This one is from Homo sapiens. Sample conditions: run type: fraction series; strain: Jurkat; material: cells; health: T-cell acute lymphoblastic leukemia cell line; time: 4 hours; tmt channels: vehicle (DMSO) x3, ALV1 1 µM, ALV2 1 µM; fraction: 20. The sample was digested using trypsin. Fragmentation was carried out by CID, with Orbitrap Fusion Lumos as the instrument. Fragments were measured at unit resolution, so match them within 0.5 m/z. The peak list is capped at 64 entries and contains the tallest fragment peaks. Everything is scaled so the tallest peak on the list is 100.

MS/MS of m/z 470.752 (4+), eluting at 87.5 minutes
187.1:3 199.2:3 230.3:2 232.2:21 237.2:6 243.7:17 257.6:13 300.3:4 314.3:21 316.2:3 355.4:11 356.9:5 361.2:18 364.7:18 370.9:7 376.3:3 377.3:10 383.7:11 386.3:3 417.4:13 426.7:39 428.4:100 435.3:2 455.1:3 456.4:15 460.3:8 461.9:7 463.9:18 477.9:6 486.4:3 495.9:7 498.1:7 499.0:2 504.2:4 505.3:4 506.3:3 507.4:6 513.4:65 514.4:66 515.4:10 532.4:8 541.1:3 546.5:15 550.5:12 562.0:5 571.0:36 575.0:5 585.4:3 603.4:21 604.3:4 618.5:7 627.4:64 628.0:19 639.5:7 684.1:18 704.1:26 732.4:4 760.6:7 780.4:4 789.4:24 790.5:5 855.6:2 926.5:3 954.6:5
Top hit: (tmt)-FHLLDVHGEEIEGR
Probability correct: 0.99
Modified residues: a TMT 6/10/11-plex tag on the N-terminus
Share of listed intensity explained: 80%
Bonds covered: 12 of 13
From protein: Zinc finger protein 438 (ZNF438, Q7Z4V0)
Protein positions: 664-677
Organism: Homo sapiens
Measured neutral mass: 1878.979 Da
Order not fixed by the main ion series: G13-R14
Matched peaks: 428.4 (b_5++); 514.4 (b_2+); 513.4 (y_9++); 627.4 (b_3+ or y_11++); 426.7 (b_9+++); 571.0 (y_10++); 704.1 (b_10++); 789.4 (y_7+); 232.2 (y_2+); 314.3 (b_3++); 603.4 (y_5+); 364.7 (b_7+++); 463.9 (y_8++); 361.2 (y_3+); 684.1 (y_12++); 546.5 (b_7++); 456.4 (y_12+++ or y_4-H2O+); 257.6 (b_2++); 550.5 (b_12+++); 383.7 (b_8+++); 515.4 (b_2+ iso1); 377.3 (b_1+); 639.5 (b_9++); 760.6 (b_11++); 477.9 (b_6++); 790.5 (y_7+ iso1); 954.6 (b_6+); 575.0 (b_8++); 732.4 (y_6+); 604.3 (y_5+ iso1); 585.4 (y_5-H2O+); 486.4 (a_2+); 926.5 (y_8+); 855.6 (b_5+)